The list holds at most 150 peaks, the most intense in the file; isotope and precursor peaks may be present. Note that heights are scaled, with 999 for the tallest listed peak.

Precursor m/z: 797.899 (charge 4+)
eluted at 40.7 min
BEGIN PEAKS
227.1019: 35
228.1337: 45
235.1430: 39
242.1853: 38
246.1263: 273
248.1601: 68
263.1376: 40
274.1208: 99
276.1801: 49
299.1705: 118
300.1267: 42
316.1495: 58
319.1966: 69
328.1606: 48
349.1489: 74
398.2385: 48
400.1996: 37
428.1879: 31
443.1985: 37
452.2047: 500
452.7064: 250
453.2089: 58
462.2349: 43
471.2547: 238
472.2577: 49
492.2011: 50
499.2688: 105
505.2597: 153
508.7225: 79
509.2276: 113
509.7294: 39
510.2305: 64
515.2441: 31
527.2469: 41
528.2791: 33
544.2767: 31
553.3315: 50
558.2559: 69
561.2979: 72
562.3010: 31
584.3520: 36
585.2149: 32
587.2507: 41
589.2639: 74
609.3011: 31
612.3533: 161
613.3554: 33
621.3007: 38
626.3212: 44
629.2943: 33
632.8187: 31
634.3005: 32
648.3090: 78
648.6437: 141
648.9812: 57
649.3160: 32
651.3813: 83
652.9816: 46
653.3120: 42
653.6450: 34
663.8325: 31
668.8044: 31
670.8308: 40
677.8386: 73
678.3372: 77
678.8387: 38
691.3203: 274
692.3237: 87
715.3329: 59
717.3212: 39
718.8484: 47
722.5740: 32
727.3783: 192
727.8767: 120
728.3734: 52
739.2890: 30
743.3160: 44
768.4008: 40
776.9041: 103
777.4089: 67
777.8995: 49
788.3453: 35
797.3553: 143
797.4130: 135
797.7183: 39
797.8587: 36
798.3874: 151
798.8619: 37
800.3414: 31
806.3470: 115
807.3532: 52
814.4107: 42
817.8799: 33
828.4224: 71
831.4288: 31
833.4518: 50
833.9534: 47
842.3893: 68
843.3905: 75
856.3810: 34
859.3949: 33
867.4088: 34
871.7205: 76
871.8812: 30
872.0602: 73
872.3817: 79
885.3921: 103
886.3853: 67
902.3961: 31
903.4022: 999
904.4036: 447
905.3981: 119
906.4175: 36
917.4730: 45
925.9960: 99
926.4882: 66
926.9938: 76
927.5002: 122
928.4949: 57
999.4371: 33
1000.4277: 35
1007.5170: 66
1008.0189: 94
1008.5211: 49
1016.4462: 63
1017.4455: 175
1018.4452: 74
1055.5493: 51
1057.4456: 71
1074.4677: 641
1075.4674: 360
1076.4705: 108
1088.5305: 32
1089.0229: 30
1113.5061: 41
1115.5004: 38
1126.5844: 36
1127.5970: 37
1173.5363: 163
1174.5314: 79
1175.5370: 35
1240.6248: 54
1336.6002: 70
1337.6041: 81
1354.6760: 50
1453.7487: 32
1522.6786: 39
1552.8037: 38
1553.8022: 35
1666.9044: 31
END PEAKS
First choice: VLKC(cam)ISEVQANNVVLGQYVGNPDGEGEATK
Assignment confidence: 0.90
Could also be: none in contention
Modifications: carbamidomethylation on C4
Formula: C136H222N38O48S
Backbone bonds with an ion: 13 of 29
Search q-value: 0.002
Protein: Glucose-6-phosphate 1-dehydrogenase (G6PD, P11413)
Residues: 291-320
Protein's organism: Homo sapiens
Order not shown by the fragments: V1-V13, L15-Q17, G26-E27, T29-K30
Matched peaks:
| m/z | ion |
|---|---|
| 228.1337 | internal VQ |
| 235.1430 | internal YV-28 |
| 242.1853 | internal LK |
| 246.1263 | internal C(cam)I-28 |
| 248.1601 | y2 |
| 263.1376 | internal YV |
| 274.1208 | internal C(cam)I |
| 299.1705 | b5-17^2+ |
| 300.1267 | internal ANN |
| 316.1495 | internal SEV |
| 319.1966 | y3 |
| 328.1606 | internal NNV |
| 349.1489 | internal GQY |
| 398.2385 | internal VLGQ |
| 428.1879 | internal QANN |
| 443.1985 | y9-18^2+ |
| 452.2047 | y9^2+ |
| 452.7064 | y9^2+ M+1 |
| 453.2089 | y9^2+ M+2 |
| 462.2349 | internal LGQY |
| 505.2597 | y5 |
| 509.2276 | y10^2+ |
| 509.7294 | y10^2+ M+1 |
| 585.2149 | internal PDGEGE |
| 634.3005 | y6 |
| 668.8044 | y13^2+ |
| 691.3203 | y7 |
| 692.3237 | y7 M+1 |
| 788.3453 | y8-18 |
| 806.3470 | y8 |
| 807.3532 | y8 M+1 |
| 817.8799 | y16^2+ |
| 867.4088 | y17^2+ |
| 885.3921 | y9-18 |
| 903.4022 | y9 |
| 904.4036 | y9 M+1 |
| 999.4371 | y10-18 |
| 1000.4277 | y10-17 |
| 1017.4455 | y10 |
| 1018.4452 | y10 M+1 |
| 1057.4456 | y11-17 |
| 1074.4677 | y11 |
| 1075.4674 | y11 M+1 |
| 1076.4705 | y11 M+2 |
| 1173.5363 | y12 |
| 1174.5314 | y12 M+1 |
| 1175.5370 | y12 M+2 |
| 1240.6248 | b23-18^2+ |
| 1336.6002 | y13 |
| 1337.6041 | y13 M+1 |

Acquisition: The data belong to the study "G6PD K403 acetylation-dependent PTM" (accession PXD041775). The sample derives from Homo sapiens. Recorded for this sample: strain: HEK293T; material: immunoprecipitated Flag-tagged G6PD (gel band); extract: anti-Flag immunoprecipitation, in-gel tryptic digest. Digestion: trypsin. Spectra were recorded on Q Exactive using HCD fragmentation.